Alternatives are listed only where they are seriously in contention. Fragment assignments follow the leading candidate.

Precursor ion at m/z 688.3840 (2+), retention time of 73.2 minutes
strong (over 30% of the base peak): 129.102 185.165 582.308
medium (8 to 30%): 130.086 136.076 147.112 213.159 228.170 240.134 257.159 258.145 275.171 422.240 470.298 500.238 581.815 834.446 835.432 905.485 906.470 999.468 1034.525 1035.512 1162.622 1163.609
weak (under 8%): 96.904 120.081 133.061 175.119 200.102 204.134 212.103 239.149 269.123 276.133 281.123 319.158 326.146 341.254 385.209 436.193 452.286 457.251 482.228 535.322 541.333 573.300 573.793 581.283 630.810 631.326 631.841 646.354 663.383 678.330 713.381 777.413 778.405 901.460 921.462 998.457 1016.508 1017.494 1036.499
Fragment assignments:
immonium F	120.081
y1-H2O	129.102
y1-NH3	130.086
y1	147.112
a2	185.165
b2	213.159
int. VK	228.170
y2-H2O	257.159
y2-NH3	258.145
y2	275.171
int. FQ	276.133
b3	341.254
y3	422.240
b4-H2O	452.286
b4	470.298
y4	535.322
b5	541.333
y10-H2O++	573.300
y10-NH3++	573.793
y10++	582.308
y11++	631.841
y5-NH3	646.354
y5	663.383
b7	713.381
y6	778.405
y7	835.432
y8	906.470
y9-H2O	1017.494
y9	1035.512
y10	1163.609
Candidate sequences:
* IVKEAGN[Deamidated]QLFQK: high, 98%
Modifications: deamidation on N7
Elemental formula: C62H102N16O19
Calculated mass: 1374.7507 Da
Cleavages seen: 11 of 11
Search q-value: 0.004
From protein: Allophycocyanin (NIES30_01775, A0A1U7JAT3)
Observed mass: 1374.753 Da

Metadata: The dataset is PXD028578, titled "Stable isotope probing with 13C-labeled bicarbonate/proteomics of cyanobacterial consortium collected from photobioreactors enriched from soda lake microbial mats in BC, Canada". Sample origin: Phormidium sp. OSCR. Sample details: material: cell pellet; treatment: 13C-bicarbonate (2% 13C); setting: stirred photobioreactor, 16:8 h light:dark. Digestion: trypsin. Run on Q Exactive, fragmented with HCD.